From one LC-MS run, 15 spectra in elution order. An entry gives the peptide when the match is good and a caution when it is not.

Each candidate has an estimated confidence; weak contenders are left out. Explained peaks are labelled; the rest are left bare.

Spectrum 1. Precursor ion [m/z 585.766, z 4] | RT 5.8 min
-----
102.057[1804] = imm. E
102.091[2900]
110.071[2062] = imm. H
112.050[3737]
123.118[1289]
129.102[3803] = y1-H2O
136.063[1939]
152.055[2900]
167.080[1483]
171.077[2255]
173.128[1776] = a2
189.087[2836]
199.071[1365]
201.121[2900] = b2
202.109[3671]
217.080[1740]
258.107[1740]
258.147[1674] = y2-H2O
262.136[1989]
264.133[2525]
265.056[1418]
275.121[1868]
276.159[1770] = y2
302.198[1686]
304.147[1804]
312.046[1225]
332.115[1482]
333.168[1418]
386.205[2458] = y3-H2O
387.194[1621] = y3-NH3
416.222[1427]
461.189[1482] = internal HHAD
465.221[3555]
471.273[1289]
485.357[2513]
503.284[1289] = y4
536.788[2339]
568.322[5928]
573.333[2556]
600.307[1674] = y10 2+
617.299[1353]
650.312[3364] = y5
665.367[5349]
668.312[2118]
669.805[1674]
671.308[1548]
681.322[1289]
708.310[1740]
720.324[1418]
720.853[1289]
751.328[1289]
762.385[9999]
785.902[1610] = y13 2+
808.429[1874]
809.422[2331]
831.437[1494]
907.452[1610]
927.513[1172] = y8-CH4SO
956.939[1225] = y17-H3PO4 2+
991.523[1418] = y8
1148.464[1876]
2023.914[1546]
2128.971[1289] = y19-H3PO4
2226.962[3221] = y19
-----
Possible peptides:
  LSEDTGS[Phospho]PHHHADILM[Oxidation]VQEK [moderate]
  LSEDT[Phospho]GSPHHHADILM[Oxidation]VQEK [very weak]
Same sequence; the site is what is uncertain.

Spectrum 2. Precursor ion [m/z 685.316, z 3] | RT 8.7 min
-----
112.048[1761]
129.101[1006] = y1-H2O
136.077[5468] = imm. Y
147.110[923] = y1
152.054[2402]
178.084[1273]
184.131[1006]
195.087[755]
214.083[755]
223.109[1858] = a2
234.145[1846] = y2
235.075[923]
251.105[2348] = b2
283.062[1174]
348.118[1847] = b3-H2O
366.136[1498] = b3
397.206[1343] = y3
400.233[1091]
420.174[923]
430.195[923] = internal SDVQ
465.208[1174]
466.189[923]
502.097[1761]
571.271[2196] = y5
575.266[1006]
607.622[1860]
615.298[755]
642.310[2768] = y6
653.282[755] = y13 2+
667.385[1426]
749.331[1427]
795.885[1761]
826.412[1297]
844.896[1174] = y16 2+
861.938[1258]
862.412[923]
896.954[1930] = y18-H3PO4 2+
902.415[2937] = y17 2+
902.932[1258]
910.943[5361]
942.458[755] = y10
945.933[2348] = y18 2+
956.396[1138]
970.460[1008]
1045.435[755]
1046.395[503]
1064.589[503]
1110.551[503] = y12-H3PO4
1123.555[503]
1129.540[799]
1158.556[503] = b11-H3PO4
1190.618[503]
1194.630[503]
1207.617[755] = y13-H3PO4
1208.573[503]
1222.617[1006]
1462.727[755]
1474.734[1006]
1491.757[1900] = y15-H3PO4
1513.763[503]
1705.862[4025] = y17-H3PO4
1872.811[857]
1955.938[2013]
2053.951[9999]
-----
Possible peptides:
  YSDVQRPVS[Phospho]GSGVASSYSK [strong]
  YSDVQRPVSGS[Phospho]GVASSYSK [very weak]
Same sequence; the site is what is uncertain.
Calculated monoisotopic mass: 2052.9154 Da | Explained intensity: 42% | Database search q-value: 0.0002

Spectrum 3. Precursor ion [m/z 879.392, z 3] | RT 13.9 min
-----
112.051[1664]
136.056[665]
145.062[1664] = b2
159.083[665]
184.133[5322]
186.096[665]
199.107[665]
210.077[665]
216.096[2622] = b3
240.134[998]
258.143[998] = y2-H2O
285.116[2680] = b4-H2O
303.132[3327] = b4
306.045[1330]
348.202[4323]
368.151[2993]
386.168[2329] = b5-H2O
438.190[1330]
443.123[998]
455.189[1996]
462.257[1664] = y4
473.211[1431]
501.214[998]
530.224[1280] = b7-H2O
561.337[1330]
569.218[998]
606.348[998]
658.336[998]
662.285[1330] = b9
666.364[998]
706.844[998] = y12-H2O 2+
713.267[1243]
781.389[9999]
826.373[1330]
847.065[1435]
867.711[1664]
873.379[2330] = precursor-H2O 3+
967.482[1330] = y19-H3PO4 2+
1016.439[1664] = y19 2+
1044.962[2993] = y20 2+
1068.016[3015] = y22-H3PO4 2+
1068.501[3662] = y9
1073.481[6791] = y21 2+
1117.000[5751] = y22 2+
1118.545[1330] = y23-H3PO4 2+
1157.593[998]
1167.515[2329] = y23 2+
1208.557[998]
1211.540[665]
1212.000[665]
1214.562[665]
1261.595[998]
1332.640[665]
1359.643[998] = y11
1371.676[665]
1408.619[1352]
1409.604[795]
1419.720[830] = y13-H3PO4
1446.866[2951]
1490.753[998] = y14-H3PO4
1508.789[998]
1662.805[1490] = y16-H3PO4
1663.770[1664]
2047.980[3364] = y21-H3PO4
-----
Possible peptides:
  SGASTSGGGDVGDASAYQSRPS[Phospho]VSVEK [weak]
  SGASTSGGGDVGDASAYQS[Phospho]RPSVSVEK [weak]
Same sequence; the site is what is uncertain.

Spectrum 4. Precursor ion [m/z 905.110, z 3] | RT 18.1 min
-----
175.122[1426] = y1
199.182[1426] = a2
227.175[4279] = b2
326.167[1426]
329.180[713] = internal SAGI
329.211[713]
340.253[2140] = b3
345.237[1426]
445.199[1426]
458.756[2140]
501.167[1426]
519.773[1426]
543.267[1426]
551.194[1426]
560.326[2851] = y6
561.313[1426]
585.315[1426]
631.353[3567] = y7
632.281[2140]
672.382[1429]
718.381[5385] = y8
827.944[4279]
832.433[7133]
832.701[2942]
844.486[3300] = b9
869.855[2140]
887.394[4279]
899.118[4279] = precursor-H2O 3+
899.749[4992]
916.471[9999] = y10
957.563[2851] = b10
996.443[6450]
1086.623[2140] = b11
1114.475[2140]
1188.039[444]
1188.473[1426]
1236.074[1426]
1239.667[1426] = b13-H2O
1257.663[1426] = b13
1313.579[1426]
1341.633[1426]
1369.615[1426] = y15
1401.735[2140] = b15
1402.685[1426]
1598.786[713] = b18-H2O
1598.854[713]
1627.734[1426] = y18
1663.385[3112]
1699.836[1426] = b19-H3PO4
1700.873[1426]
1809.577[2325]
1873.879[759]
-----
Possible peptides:
  LILFGGATALEGNSGGTGT[Phospho]PTSAGSAGIR [weak]
  LILFGGATALEGNSGGT[Phospho]GTPTSAGSAGIR [very weak]
Same sequence; the site is what is uncertain.

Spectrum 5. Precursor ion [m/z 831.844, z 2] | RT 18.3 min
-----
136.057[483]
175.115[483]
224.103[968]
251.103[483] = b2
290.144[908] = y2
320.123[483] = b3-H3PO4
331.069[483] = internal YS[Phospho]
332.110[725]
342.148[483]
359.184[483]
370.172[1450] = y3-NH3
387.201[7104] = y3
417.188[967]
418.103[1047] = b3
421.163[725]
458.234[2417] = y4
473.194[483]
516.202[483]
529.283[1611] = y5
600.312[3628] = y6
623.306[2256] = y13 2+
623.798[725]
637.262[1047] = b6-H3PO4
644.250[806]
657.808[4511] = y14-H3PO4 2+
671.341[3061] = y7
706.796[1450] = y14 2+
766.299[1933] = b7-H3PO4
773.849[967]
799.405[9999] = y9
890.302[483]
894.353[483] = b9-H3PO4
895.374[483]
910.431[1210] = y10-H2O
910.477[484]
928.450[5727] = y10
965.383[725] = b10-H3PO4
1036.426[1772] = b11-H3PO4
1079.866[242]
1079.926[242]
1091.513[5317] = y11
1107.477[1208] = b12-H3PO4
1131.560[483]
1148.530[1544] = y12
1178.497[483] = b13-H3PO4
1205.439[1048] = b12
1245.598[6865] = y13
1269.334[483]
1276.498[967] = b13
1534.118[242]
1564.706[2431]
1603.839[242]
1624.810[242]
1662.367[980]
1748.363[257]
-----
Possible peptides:
  SYS[Phospho]PGYEGAAAAAPDR [very strong]
Calculated monoisotopic mass: 1661.6723 Da | Explained intensity: 82%

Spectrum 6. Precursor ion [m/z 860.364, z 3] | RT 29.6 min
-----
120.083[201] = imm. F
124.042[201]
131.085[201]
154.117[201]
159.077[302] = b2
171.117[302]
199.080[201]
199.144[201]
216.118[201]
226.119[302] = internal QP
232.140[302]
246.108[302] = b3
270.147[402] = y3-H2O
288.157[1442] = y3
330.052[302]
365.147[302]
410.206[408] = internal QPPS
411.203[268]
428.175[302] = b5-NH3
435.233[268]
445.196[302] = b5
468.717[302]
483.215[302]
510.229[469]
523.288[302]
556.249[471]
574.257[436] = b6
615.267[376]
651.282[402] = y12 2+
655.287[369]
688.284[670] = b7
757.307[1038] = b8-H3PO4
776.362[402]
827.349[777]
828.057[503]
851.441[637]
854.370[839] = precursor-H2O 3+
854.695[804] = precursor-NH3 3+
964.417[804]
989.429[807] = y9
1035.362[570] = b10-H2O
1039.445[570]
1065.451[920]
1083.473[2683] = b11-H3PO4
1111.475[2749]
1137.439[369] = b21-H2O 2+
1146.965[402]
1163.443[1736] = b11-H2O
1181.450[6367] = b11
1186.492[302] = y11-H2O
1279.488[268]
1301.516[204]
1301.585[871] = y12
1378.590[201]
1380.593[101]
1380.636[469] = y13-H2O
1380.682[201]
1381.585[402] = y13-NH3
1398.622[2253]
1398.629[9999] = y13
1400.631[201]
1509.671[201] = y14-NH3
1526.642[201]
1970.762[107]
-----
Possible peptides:
  SASQAENS[Phospho]PTQPPSQSNTDHFPTA [strong]
Calculated monoisotopic mass: 2578.0609 Da | Explained intensity: 66%

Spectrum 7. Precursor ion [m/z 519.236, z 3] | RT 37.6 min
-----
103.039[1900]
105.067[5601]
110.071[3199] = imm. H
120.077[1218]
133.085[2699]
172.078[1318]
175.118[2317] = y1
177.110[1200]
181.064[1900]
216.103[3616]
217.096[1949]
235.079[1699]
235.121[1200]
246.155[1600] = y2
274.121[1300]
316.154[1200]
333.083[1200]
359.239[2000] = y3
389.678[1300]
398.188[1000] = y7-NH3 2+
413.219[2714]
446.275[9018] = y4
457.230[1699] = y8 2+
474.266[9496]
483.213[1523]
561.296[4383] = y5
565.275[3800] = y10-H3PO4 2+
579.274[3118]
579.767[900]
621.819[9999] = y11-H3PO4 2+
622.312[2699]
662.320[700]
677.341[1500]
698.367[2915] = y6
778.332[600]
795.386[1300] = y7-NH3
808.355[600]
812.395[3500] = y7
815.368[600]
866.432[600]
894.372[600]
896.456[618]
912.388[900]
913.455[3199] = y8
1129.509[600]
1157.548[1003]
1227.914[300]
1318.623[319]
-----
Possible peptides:
  SQLS[Phospho]FTNHDSLAR [strong]
Calculated monoisotopic mass: 1554.6828 Da | Explained intensity: 46%

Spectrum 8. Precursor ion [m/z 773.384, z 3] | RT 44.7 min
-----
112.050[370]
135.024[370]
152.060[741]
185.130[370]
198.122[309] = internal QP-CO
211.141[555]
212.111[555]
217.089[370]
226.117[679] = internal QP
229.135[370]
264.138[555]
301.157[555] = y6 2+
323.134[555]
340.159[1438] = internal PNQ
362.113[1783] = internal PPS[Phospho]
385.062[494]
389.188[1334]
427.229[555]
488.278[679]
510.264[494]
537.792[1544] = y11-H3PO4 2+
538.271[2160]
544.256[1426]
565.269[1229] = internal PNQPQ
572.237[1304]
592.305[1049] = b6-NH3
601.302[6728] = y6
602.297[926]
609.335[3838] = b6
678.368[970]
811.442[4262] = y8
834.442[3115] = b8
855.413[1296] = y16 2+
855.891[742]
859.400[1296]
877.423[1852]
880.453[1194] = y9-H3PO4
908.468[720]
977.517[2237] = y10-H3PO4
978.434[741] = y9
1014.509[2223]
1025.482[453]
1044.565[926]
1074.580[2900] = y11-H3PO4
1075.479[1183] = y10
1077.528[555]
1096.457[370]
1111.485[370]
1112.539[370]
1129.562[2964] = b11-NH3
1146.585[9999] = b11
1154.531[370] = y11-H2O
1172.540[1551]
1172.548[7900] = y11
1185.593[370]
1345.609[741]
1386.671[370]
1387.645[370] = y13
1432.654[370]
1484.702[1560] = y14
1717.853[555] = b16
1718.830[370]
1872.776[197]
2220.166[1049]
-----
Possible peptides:
  VGIPNQPQPSQPPS[Phospho]PIPANGSR [strong]
Calculated monoisotopic mass: 2317.1216 Da | Explained intensity: 67% | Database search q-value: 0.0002

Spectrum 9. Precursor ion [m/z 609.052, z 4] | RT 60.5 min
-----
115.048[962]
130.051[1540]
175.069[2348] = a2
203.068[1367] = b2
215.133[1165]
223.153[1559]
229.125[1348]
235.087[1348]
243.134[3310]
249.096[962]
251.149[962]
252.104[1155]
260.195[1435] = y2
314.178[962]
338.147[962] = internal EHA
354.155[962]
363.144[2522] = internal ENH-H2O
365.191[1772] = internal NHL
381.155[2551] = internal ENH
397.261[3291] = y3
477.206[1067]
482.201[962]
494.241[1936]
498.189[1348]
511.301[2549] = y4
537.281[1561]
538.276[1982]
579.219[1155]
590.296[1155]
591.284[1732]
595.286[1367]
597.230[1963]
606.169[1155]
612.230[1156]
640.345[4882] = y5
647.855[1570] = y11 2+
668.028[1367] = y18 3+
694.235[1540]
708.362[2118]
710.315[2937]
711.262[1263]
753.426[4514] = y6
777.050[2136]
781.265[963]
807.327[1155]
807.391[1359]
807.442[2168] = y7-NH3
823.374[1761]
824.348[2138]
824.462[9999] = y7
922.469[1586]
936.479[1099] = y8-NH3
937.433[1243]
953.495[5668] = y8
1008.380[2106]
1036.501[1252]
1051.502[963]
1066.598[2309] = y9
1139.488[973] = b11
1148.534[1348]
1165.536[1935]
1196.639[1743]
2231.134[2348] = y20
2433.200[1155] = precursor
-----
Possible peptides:
  DSNDGSEHALLVELEALENHLK [very strong]
Calculated monoisotopic mass: 2432.1819 Da | Explained intensity: 47% | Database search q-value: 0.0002 | Taxon: Arabidopsis thaliana

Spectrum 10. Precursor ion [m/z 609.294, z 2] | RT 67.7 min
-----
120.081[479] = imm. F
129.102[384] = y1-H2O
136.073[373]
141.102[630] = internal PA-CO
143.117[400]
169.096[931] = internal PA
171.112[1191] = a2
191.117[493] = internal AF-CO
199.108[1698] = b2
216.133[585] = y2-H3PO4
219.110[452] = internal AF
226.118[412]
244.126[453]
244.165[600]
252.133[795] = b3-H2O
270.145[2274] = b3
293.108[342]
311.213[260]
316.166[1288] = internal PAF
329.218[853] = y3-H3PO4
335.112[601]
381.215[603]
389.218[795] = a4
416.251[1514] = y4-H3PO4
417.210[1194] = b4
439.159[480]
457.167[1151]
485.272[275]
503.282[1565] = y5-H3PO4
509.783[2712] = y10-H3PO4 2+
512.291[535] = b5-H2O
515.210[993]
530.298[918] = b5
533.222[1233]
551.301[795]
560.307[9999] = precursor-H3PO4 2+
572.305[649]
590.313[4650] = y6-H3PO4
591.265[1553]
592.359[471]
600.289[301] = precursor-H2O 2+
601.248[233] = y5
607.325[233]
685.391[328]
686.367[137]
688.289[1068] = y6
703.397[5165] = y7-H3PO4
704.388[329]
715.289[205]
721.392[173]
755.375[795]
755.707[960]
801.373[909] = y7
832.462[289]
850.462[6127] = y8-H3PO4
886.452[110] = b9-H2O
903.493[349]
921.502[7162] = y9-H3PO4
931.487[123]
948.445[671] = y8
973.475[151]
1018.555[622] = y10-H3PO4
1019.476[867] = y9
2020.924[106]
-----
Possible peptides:
  TPAFLSSSLS[Phospho]K [strong]
Calculated monoisotopic mass: 1216.5741 Da | Explained intensity: 79%

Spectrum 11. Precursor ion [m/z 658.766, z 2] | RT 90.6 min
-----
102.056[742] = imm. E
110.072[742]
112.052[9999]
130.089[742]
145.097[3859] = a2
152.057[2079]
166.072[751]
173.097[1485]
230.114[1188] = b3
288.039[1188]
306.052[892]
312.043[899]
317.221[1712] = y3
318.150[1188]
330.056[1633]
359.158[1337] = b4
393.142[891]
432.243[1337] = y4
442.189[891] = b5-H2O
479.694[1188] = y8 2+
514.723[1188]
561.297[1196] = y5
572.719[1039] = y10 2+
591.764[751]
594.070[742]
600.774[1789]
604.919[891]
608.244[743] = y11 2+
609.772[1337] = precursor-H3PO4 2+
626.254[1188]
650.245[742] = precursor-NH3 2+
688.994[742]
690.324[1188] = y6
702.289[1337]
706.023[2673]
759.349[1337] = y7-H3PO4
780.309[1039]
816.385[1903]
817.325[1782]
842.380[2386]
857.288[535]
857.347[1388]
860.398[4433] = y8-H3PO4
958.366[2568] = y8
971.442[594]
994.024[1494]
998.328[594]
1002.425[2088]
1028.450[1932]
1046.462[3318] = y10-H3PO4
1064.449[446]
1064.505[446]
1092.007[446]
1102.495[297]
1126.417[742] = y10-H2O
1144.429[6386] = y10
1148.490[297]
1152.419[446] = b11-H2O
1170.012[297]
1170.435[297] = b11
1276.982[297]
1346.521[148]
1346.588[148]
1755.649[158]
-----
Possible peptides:
  TAGETS[Phospho]EEDGLK [strong]
  TAGET[Phospho]SEEDGLK [very weak]
Same sequence; the site is what is uncertain.
Calculated monoisotopic mass: 1315.5181 Da | Explained intensity: 42%

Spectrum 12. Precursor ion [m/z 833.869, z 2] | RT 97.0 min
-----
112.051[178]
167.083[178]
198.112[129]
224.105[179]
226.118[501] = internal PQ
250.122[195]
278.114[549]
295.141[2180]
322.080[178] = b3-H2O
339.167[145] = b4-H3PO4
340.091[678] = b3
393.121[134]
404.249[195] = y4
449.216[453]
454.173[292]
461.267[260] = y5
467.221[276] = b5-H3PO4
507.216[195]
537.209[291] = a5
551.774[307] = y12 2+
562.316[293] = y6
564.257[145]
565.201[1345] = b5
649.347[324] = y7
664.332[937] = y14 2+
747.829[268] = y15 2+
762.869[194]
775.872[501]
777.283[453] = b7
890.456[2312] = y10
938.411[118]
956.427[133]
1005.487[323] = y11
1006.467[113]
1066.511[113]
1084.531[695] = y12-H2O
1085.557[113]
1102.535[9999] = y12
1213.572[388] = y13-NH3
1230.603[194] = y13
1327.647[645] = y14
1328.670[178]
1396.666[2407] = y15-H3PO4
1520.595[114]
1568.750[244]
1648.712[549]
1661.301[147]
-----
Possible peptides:
  ATS[Phospho]PQPDGPSSTGGSLK [very strong]
Calculated monoisotopic mass: 1665.7247 Da | Explained intensity: 76%

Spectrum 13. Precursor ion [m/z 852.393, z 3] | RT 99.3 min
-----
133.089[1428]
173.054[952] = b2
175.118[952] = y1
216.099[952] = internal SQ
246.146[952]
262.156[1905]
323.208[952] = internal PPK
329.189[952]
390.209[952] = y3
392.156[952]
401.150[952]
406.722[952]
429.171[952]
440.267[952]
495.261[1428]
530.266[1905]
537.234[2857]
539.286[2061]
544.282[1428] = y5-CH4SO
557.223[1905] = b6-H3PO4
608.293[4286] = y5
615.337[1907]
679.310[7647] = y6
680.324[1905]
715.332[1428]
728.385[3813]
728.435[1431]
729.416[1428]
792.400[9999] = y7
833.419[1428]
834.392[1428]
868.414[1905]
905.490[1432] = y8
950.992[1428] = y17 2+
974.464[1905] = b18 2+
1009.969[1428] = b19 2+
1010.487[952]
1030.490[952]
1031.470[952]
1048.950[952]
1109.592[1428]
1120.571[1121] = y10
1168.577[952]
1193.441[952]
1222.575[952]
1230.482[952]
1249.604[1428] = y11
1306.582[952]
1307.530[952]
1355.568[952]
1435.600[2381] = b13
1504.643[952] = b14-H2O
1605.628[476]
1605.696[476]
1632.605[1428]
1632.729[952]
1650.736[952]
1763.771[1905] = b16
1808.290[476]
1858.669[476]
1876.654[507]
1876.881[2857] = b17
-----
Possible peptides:
  DGEATT[Phospho]PPKTDIESQILAAM[Oxidation]QSR [moderate]
  DGEAT[Phospho]TPPKTDIESQILAAM[Oxidation]QSR [very weak]
Same sequence; the site is what is uncertain.

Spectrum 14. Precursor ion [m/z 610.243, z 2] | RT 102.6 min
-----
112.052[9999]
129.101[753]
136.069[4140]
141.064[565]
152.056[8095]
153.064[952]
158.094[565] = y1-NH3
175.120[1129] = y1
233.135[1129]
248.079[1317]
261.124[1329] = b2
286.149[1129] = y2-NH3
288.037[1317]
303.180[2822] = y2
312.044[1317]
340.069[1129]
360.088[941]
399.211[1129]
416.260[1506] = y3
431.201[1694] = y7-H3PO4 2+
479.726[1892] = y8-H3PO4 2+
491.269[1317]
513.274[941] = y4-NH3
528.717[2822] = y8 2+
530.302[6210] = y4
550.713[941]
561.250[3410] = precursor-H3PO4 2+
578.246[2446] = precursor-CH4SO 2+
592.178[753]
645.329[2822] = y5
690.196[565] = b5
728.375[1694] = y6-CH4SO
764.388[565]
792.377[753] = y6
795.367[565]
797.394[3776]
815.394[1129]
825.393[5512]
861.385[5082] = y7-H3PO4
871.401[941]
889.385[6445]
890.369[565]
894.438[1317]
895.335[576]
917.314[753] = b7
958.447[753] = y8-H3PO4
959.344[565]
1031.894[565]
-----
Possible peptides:
  YPS[Phospho]M[Oxidation]DNIQR [very strong]
Calculated monoisotopic mass: 1218.4740 Da | Explained intensity: 41% | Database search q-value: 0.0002

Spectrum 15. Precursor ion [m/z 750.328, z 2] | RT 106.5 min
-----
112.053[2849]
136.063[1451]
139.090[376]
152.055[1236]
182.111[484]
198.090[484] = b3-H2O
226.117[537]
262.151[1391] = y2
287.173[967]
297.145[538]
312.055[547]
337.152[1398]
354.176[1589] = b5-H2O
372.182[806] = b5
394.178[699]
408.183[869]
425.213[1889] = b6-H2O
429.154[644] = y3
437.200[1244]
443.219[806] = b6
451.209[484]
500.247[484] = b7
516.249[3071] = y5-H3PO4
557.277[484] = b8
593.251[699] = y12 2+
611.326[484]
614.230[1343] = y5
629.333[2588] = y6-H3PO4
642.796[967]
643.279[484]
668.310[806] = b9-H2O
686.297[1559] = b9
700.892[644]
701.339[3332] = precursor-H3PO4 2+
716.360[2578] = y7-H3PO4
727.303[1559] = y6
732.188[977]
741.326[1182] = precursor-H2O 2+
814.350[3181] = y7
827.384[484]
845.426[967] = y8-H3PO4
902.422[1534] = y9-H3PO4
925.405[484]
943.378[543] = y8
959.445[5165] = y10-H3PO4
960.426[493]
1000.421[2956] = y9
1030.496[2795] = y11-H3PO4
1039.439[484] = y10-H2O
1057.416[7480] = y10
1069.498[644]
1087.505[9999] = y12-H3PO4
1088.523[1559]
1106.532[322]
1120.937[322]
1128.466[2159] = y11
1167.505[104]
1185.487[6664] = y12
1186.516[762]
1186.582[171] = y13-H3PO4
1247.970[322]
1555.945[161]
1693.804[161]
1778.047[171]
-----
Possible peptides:
  GASVGAGGESLGQS[Phospho]SR [strong]
  GASVGAGGESLGQSS[Phospho]R [very weak]
Same sequence; the site is what is uncertain.
Calculated monoisotopic mass: 1498.6413 Da | Explained intensity: 75% | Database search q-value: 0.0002

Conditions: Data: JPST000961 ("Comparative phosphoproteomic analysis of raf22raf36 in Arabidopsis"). Organism of origin: Arabidopsis thaliana. The study examines how the Raf-like kinases Raf36 and Raf22, which act downstream of SnRK2 kinases, shape abscisic acid (ABA) signalling in Arabidopsis. Phosphoproteomes of wild-type and raf22raf36-1 double mutant plants were compared to find proteins phosphorylated downstream of these kinases. Peptides were generated by digestion with trypsin. Acquired on TripleTOF 5600.